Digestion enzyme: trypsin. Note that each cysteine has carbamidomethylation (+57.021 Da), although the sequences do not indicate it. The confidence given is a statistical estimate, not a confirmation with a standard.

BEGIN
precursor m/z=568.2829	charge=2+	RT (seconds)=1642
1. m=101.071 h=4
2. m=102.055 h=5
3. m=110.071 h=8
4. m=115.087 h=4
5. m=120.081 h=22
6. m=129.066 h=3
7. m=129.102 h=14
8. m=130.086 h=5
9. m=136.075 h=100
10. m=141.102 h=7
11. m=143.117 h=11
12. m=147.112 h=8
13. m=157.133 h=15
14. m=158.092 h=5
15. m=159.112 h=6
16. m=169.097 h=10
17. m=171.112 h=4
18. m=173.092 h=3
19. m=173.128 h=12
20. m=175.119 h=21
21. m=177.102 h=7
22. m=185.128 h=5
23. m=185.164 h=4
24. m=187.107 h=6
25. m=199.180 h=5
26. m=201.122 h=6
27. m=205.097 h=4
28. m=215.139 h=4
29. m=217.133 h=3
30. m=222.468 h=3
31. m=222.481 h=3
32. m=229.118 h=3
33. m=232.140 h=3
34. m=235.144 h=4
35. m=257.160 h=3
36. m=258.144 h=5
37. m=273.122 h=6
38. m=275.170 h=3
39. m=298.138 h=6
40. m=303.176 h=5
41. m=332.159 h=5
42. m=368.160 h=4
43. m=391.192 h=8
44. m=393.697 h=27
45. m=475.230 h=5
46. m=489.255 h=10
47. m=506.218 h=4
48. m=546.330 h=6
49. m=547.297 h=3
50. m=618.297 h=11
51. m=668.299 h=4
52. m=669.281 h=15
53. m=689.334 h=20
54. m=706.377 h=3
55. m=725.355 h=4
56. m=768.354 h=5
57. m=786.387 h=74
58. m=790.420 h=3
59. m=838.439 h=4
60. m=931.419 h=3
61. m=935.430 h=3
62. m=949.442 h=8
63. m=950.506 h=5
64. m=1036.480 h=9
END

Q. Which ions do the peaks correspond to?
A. 175.119: y1; 232.140: y2; 303.176: y3; 489.255: y4; 618.297: y5; 689.334: y6; 786.387: y7; 393.697: y7++; 949.442: y8; 475.230: y8++; 1036.480: y9; 187.107: b2; 158.092: y1-NH3; 169.097: b2-H2O; 332.159: b3-H2O; 159.112: a2; 101.071: AG-CO internal; 129.066: AG internal; 298.138: PAE internal; 102.055: immonium E; 136.075: immonium Y

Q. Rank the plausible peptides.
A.
* VSYPAEWAGR	99%

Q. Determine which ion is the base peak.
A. The annotation at m/z 136.075 is immonium Y, which stands for the immonium ion of tyrosine.

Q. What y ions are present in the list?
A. y1, y2, y3, y4, y5, y6, y7, y8 and y9.

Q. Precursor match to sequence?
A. Expected m/z 568.2802; deviation +4.8 ppm.

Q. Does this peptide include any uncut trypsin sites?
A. It has none.